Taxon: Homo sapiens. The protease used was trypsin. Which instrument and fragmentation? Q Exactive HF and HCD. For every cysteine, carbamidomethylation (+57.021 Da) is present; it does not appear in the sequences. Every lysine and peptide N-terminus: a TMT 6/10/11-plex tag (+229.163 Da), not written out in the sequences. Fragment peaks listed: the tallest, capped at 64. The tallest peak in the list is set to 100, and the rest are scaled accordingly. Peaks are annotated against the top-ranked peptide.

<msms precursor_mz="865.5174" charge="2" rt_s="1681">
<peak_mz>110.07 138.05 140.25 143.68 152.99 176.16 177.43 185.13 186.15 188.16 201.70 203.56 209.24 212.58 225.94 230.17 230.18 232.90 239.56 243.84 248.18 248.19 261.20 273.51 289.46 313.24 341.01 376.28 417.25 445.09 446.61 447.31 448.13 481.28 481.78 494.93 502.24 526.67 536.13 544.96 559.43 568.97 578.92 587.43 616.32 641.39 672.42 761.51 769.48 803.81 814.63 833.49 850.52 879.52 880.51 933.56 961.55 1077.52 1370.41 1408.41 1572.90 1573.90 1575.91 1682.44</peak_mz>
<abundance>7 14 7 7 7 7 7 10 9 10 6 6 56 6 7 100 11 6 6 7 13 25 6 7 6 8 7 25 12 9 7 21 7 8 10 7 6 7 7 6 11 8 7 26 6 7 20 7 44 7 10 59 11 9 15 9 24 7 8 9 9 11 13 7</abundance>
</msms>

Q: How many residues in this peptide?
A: 9 residues long.

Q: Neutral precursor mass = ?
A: It comes to 1729.020 Da, via (m/z − 1.00728) × 2.

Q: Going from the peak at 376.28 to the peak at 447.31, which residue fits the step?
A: Gap of 71.03 observed, consistent with residue mass 71.04 for alanine (A).

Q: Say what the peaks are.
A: 376.28 (y(1) +K), 447.31 (y(2) +A), 672.42 (y(4) +PQ), 769.48 (y(5) +P), 587.43 (b(1) +K), 833.49 (b(3) +MD), 961.55 (b(4) +Q), 481.28 (b(4)^2), 880.51 (y(6)-17), 559.43 (a(1)), 933.56 (a(4)), 230.17 (intact tag), 481.78 (b(4)^2 M+1)

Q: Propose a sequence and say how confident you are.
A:
1. KMDQPPQAK (0.99)